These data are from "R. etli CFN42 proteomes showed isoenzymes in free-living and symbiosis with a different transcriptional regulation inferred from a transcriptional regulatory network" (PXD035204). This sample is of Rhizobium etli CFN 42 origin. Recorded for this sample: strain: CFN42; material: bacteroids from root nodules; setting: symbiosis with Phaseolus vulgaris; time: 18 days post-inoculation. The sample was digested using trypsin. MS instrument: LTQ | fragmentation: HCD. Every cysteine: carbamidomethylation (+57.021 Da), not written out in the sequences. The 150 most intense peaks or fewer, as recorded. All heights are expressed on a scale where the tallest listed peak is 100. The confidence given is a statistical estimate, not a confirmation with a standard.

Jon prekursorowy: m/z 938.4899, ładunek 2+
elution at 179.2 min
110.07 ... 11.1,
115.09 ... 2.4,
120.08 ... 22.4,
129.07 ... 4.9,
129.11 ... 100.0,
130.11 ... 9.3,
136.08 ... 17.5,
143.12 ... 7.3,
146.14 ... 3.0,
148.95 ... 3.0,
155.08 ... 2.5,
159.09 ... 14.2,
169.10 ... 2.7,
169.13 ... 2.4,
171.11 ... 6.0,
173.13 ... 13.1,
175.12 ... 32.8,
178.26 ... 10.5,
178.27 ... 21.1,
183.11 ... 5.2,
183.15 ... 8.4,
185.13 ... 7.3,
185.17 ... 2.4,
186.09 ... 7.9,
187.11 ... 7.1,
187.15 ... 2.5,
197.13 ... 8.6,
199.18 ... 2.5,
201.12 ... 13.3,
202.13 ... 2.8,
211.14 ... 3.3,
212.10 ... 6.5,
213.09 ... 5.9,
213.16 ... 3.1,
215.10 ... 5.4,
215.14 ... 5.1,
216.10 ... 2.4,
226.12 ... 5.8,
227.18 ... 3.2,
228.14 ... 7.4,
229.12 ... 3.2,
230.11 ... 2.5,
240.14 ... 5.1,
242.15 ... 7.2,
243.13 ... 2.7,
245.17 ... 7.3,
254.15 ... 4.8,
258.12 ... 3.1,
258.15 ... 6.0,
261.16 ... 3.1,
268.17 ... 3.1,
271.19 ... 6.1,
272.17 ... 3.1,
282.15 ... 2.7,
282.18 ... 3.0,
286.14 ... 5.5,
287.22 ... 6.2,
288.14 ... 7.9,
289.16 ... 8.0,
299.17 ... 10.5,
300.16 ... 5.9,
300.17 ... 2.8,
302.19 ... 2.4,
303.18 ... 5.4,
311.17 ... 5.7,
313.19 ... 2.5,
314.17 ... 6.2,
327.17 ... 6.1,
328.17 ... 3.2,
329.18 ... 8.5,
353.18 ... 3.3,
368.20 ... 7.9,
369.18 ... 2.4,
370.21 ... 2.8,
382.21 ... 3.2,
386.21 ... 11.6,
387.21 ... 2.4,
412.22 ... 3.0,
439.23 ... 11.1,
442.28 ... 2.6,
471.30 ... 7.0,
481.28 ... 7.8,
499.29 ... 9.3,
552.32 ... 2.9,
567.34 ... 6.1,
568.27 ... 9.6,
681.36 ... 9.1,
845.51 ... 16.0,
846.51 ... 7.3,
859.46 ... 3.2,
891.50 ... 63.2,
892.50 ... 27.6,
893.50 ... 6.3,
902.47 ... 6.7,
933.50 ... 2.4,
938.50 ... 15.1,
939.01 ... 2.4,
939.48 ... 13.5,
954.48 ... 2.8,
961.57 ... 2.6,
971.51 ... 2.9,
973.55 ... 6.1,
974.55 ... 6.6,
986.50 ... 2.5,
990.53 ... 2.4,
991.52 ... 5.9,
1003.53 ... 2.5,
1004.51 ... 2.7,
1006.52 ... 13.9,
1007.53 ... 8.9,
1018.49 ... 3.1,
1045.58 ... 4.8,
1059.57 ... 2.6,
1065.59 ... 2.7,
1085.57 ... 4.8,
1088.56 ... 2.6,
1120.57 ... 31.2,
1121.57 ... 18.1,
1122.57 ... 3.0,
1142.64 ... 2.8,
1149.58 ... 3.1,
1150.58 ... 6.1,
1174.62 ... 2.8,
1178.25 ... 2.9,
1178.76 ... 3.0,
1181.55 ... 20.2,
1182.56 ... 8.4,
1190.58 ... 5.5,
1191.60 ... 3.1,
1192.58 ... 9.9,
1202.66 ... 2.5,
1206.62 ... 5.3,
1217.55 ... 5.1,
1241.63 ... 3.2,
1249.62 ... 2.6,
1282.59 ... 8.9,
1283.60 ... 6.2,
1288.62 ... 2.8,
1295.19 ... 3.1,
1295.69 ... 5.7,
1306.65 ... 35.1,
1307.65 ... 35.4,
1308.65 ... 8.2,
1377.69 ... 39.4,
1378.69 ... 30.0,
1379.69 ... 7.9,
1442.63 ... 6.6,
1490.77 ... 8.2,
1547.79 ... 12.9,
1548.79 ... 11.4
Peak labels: 175.12 -> y1 +R | 439.23 -> y3 +TY | 568.27 -> y4 +E | 681.36 -> y5 +I | 891.50 -> y7 +PI | 1006.52 -> y8 +D | 1120.57 -> y9 +N | 1306.65 -> y10 +W | 1377.69 -> y11 +A | 1490.77 -> y12 +L | 1547.79 -> y13 +G | 201.12 -> b2 +SL | 329.18 -> b3 +Q | 386.21 -> b4 +G | 499.29 -> b5 +L | 183.11 -> b2-H2O | 311.17 -> b3-H2O | 368.20 -> b4-H2O | 369.18 -> b4-NH3 | 481.28 -> b5-H2O | 552.32 -> b6-H2O | 173.13 -> a2 | 471.30 -> a5 | 242.15 -> int GLA | 299.17 -> int LQG | 370.21 -> int QGLA | 136.08 -> Imm-Y | 159.09 -> Imm-W | 202.13 -> b2 iso1 | 300.17 -> int LQG iso1 | 387.21 -> b4 iso1 | 892.50 -> y7 iso1 | 893.50 -> y7 iso2 | 1007.53 -> y8 iso1 | 1121.57 -> y9 iso1 | 1122.57 -> y9 iso2 | 1307.65 -> y10 iso1 | 1308.65 -> y10 iso2 | 1378.69 -> y11 iso1 | 1379.69 -> y11 iso2 | 1548.79 -> y13 iso1
Best candidate: SLQGLAWNDPIIETYR (99%)
Calculated monoisotopic mass: 1874.9527 Da; Intensity explained: 46%; Protein's organism: Rhizobium etli; Order not shown by the fragments: S1-L2, P10-I11, T14-Y15